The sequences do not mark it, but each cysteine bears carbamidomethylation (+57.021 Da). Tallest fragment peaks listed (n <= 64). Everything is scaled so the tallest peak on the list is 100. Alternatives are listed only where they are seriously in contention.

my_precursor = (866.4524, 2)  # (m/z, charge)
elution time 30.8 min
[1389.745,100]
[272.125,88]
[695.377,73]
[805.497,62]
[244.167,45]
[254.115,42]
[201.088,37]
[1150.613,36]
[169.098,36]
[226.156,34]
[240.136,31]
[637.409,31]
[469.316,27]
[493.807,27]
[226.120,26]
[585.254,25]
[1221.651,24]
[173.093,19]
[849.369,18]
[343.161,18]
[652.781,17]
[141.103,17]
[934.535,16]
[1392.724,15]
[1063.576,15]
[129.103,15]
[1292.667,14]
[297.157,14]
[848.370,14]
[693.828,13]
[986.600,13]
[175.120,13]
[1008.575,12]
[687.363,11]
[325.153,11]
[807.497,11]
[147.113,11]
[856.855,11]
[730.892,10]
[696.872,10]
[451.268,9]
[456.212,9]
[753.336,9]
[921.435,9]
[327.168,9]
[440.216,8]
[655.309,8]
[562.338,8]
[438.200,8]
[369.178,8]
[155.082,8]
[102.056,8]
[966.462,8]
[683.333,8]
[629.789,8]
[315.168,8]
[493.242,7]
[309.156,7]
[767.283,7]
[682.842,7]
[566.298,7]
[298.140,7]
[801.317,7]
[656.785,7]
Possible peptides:
  EAAAPAASEEPAPAPKPK - 99%
Modified residues: none
Theoretical neutral mass: 1730.8839 Da
Precursor mass error: +3.7 ppm
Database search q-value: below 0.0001
From protein: Translation elongation factor EF1B gamma (CAM1, A0A1D8PKC3)
Species: Candida albicans
Neutral mass: 1730.890 Da
Assigned peaks:
y14 1389.745
b3 272.125
y14++ 695.377
y8 805.497
y2 244.167
b3-H2O 254.115
b2 201.088
y11 1150.613
internal AP 169.098
y2-H2O 226.156
internal AAP 240.136
y6 637.409
y4 469.316
internal PAASEE 585.254
y12 1221.651
a2 173.093
b4 343.161
internal AP-CO 141.103
y9 934.535
y10 1063.576
y1-H2O 129.103
b4-H2O 325.153
y1 147.113
y15++ 730.892
internal PAASE 456.212
internal PAAS 327.168
b5 440.216
internal PAPAPK 562.338
a1 102.056
a4 315.168
b6-H2O 493.242
internal EPA 298.140

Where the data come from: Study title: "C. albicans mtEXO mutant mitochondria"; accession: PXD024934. Taxon: Candida albicans. Experimental condition: material: isolated mitochondria; extract: FASP trypsin digest. Digestion protease: trypsin. The instrument was LTQ Orbitrap Elite, and the fragmentation method was HCD.